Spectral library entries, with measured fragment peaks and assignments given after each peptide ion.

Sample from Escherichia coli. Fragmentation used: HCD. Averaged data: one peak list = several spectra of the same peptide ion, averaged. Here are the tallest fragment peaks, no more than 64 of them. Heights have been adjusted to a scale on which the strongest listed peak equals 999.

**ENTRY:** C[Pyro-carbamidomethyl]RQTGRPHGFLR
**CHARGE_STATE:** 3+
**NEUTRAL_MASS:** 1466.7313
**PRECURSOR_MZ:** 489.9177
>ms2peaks
102.055, 122
104.053, 110
110.072, 718 immonium H
112.087, 146 immonium R-NH3
113.071, 82
115.087, 141
120.081, 253 immonium F
129.102, 999
130.086, 274
136.076, 917
141.102, 115
143.118, 109
147.113, 457
157.097, 97
157.133, 143
158.092, 139 y1-NH3
159.076, 73
169.097, 77
171.113, 123
173.128, 157
175.119, 872 y1
185.091, 100
226.154, 76
235.144, 167
244.165, 464
249.159, 515
262.151, 144
272.117, 76 a2
272.176, 91
277.154, 194
288.203, 94 y2
300.112, 188 b2
315.178, 82 y5++
320.171, 72
332.160, 128
344.199, 199
351.687, 92
363.705, 89 y6++
371.673, 296 b6++
379.717, 130
388.735, 110
393.716, 116
431.748, 166
446.252, 94
449.257, 136
470.265, 98 y8++
475.241, 129
475.909, 74
478.567, 100
484.241, 943 prec-NH3+++
492.293, 207 y4
517.240, 82 b9++
520.791, 187 y9++
576.310, 111 y10-NH3++
576.777, 130
584.823, 234 y10++
589.284, 363
590.774, 182 b10++
633.319, 230
647.318, 137 b11++
656.323, 130
702.367, 538
725.313, 88 b6-NH3
726.407, 260 y6
//
ID confidence: firm, 99%